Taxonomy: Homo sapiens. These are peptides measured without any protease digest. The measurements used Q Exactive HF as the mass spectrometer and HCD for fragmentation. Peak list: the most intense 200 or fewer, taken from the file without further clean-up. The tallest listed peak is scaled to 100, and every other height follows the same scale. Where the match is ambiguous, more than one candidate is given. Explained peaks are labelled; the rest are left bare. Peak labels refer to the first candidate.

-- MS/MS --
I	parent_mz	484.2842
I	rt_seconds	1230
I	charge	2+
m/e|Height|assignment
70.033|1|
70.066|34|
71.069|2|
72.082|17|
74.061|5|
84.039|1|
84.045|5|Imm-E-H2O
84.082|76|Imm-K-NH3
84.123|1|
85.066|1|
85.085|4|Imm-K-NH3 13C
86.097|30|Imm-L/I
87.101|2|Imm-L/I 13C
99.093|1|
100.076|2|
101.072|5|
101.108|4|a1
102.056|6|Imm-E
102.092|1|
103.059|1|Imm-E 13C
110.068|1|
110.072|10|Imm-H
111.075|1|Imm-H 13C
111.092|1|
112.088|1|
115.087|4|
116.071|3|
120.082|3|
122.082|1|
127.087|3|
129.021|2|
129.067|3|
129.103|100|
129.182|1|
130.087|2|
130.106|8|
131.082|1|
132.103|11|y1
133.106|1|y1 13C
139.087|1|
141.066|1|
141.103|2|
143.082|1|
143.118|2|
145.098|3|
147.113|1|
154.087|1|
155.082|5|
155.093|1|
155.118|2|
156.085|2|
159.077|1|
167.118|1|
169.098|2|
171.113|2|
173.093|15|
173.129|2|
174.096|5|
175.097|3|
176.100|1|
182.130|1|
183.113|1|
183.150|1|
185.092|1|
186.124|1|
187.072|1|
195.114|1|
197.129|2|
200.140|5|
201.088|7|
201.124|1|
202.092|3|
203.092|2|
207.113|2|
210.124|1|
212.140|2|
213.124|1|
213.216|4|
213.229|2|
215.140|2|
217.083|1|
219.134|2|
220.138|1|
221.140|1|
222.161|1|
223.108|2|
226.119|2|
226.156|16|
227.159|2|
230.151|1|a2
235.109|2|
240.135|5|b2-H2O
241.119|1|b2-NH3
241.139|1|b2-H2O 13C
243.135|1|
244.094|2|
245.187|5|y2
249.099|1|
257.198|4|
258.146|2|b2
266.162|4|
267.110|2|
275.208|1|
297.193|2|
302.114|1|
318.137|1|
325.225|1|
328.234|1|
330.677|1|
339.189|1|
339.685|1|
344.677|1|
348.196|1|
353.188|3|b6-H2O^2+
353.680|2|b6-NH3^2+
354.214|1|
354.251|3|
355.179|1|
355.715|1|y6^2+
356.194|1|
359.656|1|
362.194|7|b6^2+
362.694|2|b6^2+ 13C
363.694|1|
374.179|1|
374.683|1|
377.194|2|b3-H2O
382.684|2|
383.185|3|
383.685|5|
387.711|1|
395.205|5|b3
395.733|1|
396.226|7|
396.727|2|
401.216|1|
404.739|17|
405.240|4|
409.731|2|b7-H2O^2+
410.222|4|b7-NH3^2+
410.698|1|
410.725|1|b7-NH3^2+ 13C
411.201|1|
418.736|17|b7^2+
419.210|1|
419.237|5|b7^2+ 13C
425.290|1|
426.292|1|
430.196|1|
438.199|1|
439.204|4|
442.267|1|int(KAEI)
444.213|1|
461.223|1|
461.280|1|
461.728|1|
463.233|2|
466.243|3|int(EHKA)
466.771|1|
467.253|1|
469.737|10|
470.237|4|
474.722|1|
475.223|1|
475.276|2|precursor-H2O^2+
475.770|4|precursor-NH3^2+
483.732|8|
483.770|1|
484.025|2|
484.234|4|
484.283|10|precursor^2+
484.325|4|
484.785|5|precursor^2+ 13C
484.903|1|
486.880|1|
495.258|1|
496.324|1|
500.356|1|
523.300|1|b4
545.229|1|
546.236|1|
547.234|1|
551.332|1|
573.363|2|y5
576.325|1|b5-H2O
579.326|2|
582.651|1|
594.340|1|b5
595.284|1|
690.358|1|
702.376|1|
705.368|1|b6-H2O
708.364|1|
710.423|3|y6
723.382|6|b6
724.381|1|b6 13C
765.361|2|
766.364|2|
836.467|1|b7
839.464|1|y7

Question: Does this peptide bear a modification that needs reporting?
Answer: No, none.

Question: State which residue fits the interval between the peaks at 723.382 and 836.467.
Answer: For a gap of 113.085, the match is leucine or isoleucine (L/I), with residue mass 113.084.

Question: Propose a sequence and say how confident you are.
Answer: {"KEHKAEIL": "99%"}